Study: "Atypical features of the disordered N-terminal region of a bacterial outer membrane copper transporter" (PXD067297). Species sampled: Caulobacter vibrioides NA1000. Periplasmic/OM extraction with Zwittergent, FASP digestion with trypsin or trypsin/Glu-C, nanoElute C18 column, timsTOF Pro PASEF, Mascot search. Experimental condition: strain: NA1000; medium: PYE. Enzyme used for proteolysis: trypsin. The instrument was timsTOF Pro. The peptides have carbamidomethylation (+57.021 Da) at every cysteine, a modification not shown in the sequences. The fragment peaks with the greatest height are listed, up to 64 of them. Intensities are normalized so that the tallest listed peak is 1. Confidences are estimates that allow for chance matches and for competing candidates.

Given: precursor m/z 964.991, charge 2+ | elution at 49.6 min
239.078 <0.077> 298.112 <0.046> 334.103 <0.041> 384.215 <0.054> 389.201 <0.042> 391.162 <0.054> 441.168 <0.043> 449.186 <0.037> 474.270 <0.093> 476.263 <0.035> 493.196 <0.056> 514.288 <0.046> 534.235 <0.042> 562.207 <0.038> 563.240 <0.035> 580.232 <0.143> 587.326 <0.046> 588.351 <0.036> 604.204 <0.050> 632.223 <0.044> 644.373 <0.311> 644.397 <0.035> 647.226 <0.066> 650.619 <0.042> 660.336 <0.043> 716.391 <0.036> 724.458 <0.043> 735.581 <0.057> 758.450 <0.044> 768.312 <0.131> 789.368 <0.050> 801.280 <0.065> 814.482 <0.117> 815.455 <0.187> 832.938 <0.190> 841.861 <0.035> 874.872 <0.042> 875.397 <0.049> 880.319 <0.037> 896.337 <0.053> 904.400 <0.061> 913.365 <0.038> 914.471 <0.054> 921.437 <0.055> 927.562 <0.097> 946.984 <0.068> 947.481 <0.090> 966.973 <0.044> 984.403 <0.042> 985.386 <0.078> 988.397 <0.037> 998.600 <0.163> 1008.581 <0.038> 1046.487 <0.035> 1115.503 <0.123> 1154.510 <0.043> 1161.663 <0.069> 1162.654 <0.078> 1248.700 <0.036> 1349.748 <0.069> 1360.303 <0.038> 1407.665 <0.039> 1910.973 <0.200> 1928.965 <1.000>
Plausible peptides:
1) TYNNSTSYALGIGLLADR (almost certain)
Calculated mass: 1927.9640 Da
Intensity explained: 54%
Bond coverage: 11 of 17
Protein match: Membrane-bound lytic murein transglycosylase B (CCNA_03431, A0A0H3CBK3)
Protein positions: 334-351
Neutral mass: 1927.967 Da
Residues the ladder does not order: G11-I12, G13-L14, L15-R18
Assignments:
474.270 → y_4
493.196 → b_4
580.232 → b_5
644.373 → y_6
768.312 → b_7
814.482 → y_8
832.938 → y_16++
913.365 → b_8-H2O
914.471 → y_17++
927.562 → y_9
984.403 → b_9-H2O
985.386 → b_9-NH3
998.600 → y_10
1115.503 → b_10
1154.510 → b_11-H2O
1161.663 → y_11
1248.700 → y_12
1349.748 → y_13
1928.965 → p